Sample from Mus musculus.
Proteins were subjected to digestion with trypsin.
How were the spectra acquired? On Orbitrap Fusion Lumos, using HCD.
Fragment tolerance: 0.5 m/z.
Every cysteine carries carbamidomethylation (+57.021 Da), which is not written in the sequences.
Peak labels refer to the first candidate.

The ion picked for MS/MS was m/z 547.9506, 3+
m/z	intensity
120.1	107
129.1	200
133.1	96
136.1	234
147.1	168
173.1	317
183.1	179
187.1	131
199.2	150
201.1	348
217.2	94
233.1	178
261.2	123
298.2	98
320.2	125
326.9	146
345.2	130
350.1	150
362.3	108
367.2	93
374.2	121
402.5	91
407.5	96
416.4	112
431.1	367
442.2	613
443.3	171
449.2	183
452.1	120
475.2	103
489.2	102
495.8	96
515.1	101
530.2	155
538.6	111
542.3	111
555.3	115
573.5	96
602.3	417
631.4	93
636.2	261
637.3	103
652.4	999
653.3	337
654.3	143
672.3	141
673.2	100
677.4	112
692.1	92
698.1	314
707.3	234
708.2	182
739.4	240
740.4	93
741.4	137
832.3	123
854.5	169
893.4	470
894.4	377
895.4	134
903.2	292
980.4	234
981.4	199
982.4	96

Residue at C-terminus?
It is arginine (R).

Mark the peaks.
173.1 = y3++, 345.2 = y3, 442.2 = y4, 443.3 = y4 isotope, 452.1 = b8++, 495.8 = b9++, 555.3 = y5, 652.4 = y6, 653.3 = y6 isotope, 672.3 = b6, 739.4 = y7, 740.4 = y7 isotope, 832.3 = b7, 903.2 = b8

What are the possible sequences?
ELRGSECASPLPGLR
Reliability: confident
Could also be: n/a